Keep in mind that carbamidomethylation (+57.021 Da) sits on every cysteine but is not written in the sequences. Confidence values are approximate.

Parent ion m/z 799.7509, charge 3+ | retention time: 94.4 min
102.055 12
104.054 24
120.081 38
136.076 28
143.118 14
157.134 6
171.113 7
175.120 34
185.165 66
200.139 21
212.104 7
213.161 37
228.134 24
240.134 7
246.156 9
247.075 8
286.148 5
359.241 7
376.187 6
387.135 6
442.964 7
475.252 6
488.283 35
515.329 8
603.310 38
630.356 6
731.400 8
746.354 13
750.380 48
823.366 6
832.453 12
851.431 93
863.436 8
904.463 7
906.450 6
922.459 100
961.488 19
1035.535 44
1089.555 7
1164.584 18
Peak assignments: 175.12 [y1 +R] | 515.33 [y4 +VIQ] | 630.36 [y5 +D] | 731.40 [y6 +T] | 832.45 [y7 +T] | 961.49 [y8 +E] | 1089.56 [y9 +Q] | 171.11 [b2 +GI] | 286.15 [y2-NH3] | 240.13 [b3-H2O] | 143.12 [a2] | 488.28 [int FIQV] | 102.06 [immonium E] | 120.08 [immonium F] | 136.08 [immonium Y]
Top hit: GISFIQVAESYLQETTDVIQR
Estimated probability: 90%
Other candidates: none close
Modifications: none; Matched intensity: 28%; Observed mass: 2396.231 Da; Peptide ends: one end was not made by the enzyme

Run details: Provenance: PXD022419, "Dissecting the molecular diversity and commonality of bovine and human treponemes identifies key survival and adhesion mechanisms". Digest: trypsin. Analysis was carried out on Q Exactive.